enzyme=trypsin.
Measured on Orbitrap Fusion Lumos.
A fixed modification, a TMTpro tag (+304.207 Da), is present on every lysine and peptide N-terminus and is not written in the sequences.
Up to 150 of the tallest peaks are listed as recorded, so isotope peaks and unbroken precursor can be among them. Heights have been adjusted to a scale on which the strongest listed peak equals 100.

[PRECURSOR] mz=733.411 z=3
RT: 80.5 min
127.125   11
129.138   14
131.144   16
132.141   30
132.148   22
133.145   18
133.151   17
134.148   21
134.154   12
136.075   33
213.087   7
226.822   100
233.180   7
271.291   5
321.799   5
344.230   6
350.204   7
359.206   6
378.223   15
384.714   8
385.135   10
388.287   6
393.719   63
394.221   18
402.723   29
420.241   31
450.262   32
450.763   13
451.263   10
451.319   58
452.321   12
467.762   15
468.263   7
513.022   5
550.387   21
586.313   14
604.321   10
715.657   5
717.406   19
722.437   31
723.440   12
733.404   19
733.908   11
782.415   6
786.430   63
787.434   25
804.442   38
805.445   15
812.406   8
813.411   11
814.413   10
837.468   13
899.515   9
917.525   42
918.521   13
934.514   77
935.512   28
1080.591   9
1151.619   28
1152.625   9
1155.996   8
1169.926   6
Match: DPSLSLYAIPDGDVK
Match confidence: 99%
Elemental formula: C87[13C]14H162N18[15N]4O31 | Theoretical neutral mass: 2197.2127 Da | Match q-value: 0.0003
Peak assignments:
451.32 → y1
550.39 → y2
722.44 → y4
837.47 → y5
934.51 → y6
467.76 → y6++
420.24 → b1
604.32 → b3
717.41 → b4
804.44 → b5
917.53 → b6
1080.59 → b7
1151.62 → b8
586.31 → b3-H2O
786.43 → b5-H2O
899.52 → b6-H2O
213.09 → int. PD
385.14 → int. PDGD
136.08 → imm. Y
127.13 → reporter ion
129.14 → reporter ion
131.14 → reporter ion
132.14 → reporter ion
132.15 → reporter ion
133.15 → reporter ion
133.15 → reporter ion
134.15 → reporter ion
134.15 → reporter ion
452.32 → y1 isotope
468.26 → y6++ isotope
723.44 → y4 isotope
787.43 → b5-H2O isotope
805.45 → b5 isotope
918.52 → b6 isotope
935.51 → y6 isotope
1152.63 → b8 isotope